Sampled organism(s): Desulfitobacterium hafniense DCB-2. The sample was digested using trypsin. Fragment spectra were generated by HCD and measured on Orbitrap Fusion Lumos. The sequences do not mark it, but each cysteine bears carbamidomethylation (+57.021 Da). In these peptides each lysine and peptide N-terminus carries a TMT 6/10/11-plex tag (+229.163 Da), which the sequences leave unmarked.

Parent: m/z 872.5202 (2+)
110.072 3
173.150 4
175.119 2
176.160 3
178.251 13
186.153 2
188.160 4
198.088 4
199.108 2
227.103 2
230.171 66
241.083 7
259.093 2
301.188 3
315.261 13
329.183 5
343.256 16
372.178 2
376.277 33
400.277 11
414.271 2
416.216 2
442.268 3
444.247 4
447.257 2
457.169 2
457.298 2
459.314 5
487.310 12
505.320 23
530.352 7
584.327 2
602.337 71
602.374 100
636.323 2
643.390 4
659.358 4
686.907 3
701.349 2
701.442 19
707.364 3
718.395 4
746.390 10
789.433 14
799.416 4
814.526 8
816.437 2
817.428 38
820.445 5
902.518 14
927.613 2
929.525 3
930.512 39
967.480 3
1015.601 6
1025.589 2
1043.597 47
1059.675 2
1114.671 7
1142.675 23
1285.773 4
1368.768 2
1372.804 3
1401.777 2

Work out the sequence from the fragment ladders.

The neutral mass is 1743.026 Da for the 2+ precursor at m/z 872.5202.

For the y series, read from the C-terminus and start from water plus a proton (19.018):
y1 376.277: +357.259 = K(+229.16)
y2 505.320: +129.043 = E
y3 602.374: +97.054 = P
y4 701.442: +99.068 = V
y5 814.526: +113.084 = L/I
y6 927.613: +113.087 = L/I
y 1401.777: +474.164 = an open gap
Last y ion to MH+: 342.26 = L/I with the terminal +229.16

b ladder as read from the N-terminus, with a proton (1.007) as the base:
b1 343.256: +342.249 = L/I with the terminal +229.16
b2 400.277: +57.021 = G
b3 487.310: +87.033 = S
b4 602.337: +115.027 = a mass that would fit D
b5 659.358: +57.021 = G
b6 746.390: +87.032 = S
b7 817.428: +71.038 = A
b8 930.512: +113.084 = L/I
b9 1043.597: +113.085 = L/I
b10 1142.675: +99.078 = V
b12 1368.768: +226.093 = maybe E + P; order not shown
MH+ less water exceeds the last b ion by 357.25, corresponding to K(+229.16)

Combined: LGS{115.027}GSALLVPEK. These steps give only the mass of each gap. I and L are not distinguished.

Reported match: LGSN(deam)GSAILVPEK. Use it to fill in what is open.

N(deam) weighs 115.027, for the gap of 115.027.
Its calculated mass is 1743.018 Da, and the precursor gives 1743.026.

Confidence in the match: 0.99
Peak identities: 199.108 is PE-CO internal; 227.103 is PE internal; 230.171 is whole tag; 315.261 is a1; 329.183 is GSAI internal; 343.256 is b1; 376.277 is y1; 400.277 is b2; 459.314 is a3; 487.310 is b3; 505.320 is y2; 584.327 is b4-H2O; 602.337 is b4; 602.374 is y3; 659.358 is b5; 701.442 is y4; 718.395 is a6; 746.390 is b6; 789.433 is a7; 799.416 is b7-H2O; 814.526 is y5; 817.428 is b7; 902.518 is a8; 927.613 is y6; 930.512 is b8; 1015.601 is a9; 1025.589 is b9-H2O; 1043.597 is b9; 1114.671 is a10; 1142.675 is b10; 1368.768 is b12; 1401.777 is y12